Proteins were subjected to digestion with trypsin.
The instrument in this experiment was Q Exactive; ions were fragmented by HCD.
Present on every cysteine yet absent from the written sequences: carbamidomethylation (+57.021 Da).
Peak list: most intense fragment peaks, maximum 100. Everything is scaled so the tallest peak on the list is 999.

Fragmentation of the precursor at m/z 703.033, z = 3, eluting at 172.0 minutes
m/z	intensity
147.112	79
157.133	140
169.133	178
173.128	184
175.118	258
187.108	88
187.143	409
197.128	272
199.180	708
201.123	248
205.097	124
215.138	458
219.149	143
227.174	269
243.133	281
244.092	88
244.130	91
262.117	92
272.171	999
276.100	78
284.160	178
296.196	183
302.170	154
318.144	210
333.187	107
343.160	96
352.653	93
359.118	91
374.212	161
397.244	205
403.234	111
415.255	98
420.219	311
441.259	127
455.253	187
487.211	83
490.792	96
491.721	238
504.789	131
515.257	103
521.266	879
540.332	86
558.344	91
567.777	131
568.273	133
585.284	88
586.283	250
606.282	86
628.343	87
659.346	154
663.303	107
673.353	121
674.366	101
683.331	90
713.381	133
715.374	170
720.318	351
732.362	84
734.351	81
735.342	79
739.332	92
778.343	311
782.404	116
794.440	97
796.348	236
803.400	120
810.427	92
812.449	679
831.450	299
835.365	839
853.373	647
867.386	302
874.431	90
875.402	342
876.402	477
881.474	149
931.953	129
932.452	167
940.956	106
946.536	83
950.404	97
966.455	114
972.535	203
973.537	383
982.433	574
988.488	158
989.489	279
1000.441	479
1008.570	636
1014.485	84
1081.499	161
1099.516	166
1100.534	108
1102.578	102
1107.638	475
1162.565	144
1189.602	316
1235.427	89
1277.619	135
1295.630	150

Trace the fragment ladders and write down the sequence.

Converting the precursor at m/z 703.033 (3+) to neutral mass gives 2106.077 Da.

Starting from water plus a proton (19.018), the y series reads from the C-terminus:
y1 175.118: +156.100 = R
y3 333.187: +158.069 = a gap that fits A + S, or G + T (order open)
y4 420.219: +87.032 = S
y5 521.266: +101.047 = T
y(n) 739.332: +218.066 = a gap that fits A + M(+15.99), or M + S (order open)
y(n) 796.348: +57.016 = G
y(n) 853.373: +57.025 = G
y(n) 1000.441: +147.068 = F
y(n) 1099.516: +99.075 = V
y(n) 1295.630: +196.114 = a gap that fits P + V (order open)
MH+ exceeds the last y ion by 811.45, corresponding to a gap of unknown composition

Here is the b series, read from the N-terminus and starting from a proton (1.007):
b2 227.174: +226.167 = a gap consistent with L/I + L/I
b(n) 585.284: +358.110 = a gap of unknown composition
b(n) 713.381: +128.097 = K
b(n) 812.449: +99.068 = V
b(n) 1008.570: +196.121 = a gap that fits P + V (order open)
b(n) 1107.638: +99.068 = V

The steps fix [226.167 Da][358.110 Da]KV[196.121 Da]VFGG[218.066 Da]TS[158.069 Da]R, where a mass stands for residues that they leave open.

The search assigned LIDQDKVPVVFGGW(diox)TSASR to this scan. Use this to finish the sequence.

LI accounts for the 226.167 gap (calc. 226.168).
DQD accounts for the 358.110 gap (calc. 358.112).
PV accounts for the 196.121 gap (calc. 196.121).
W(diox) accounts for the 218.066 gap (calc. 218.069).
AS accounts for the 158.069 gap (calc. 158.069).
Calculated mass 2106.075 Da; observed 2106.077 Da.

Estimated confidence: probable
Matched peaks: 521.266: y5, 835.365: y8-H2O, 199.180: a2, 812.449: b7, 853.373: y8, 1008.570: b9, 982.433: y9-H2O, 1000.441: y9, 1107.638: b10, 778.343: y7-H2O, 420.219: y4, 197.128: int VP, 227.174: b2, 175.118: y1, 491.721: y9-H2O^2, 796.348: y7, 455.253: b8^2, 296.196: int VPV, 169.133: int VP-CO, 932.452: y17-NH3^2, 1099.516: y10, 1081.499: y10-H2O, 988.488: y18-H2O^2, 1295.630: y12, 1277.619: y12-H2O, 713.381: b6, 504.789: b9^2, 931.953: y17-H2O^2, 205.097: int FG, 403.234: int VVFG, 333.187: y3, 940.956: y17^2, 794.440: b7-H2O, 262.117: int FGG, 739.332: y6, 359.118: int DQD, 244.130: int DK, 874.431: y16-H2O^2, 585.284: b5, 244.092: int DQ, 487.211: int DQDK